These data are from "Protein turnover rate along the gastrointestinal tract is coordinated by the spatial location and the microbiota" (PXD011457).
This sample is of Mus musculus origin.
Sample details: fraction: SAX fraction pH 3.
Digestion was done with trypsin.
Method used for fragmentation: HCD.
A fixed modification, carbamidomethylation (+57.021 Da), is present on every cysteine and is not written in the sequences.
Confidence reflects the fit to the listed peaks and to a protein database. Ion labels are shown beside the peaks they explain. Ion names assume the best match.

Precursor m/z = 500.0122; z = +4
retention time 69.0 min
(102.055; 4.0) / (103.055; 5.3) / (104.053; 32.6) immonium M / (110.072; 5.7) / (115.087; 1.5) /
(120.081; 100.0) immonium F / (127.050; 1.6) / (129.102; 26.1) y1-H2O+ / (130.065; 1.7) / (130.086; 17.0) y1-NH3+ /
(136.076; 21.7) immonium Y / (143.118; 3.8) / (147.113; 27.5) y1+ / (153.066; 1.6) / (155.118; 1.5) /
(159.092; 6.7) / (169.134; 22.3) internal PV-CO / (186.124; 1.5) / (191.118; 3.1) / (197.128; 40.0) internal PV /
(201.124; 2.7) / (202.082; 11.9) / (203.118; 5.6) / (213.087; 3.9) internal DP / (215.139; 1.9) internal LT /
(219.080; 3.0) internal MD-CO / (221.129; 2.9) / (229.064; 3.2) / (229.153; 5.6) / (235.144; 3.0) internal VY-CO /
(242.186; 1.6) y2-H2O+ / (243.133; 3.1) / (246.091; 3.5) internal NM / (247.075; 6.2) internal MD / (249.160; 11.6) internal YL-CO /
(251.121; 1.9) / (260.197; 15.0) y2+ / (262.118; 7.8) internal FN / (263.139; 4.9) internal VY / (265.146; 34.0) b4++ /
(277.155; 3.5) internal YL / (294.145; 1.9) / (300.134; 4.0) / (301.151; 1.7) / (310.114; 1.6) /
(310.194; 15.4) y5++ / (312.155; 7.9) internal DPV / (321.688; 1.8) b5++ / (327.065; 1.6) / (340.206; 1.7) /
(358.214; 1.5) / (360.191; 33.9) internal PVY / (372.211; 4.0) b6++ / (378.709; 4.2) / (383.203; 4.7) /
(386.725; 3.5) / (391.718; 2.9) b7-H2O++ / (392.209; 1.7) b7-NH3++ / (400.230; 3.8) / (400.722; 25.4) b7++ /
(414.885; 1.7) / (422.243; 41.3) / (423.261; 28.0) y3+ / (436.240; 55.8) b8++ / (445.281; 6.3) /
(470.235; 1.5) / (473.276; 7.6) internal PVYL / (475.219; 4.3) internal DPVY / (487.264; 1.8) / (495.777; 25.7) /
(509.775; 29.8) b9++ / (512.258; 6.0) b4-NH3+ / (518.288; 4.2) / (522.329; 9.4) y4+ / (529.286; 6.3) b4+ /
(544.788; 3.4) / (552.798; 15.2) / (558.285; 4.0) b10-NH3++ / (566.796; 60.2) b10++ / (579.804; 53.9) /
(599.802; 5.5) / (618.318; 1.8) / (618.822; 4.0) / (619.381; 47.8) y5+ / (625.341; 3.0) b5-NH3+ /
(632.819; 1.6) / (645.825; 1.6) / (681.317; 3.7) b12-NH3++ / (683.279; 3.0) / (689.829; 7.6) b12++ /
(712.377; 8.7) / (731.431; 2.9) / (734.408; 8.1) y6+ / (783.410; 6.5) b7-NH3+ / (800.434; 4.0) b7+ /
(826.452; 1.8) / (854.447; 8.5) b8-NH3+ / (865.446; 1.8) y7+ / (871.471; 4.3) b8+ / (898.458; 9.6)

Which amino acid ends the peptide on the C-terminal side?
Lysine, symbol K.

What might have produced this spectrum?
1. RRTDLTGAFNMDPVYLK	secure, 99%

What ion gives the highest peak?
m/z 120.081 = immonium F; the immonium ion of phenylalanine.

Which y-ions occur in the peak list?
y1, y2, y3, y4, y5, y6 and y7.

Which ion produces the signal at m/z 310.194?
The peak at m/z 310.194 is y5++: the last 5 residues (PVYLK), charge 2+.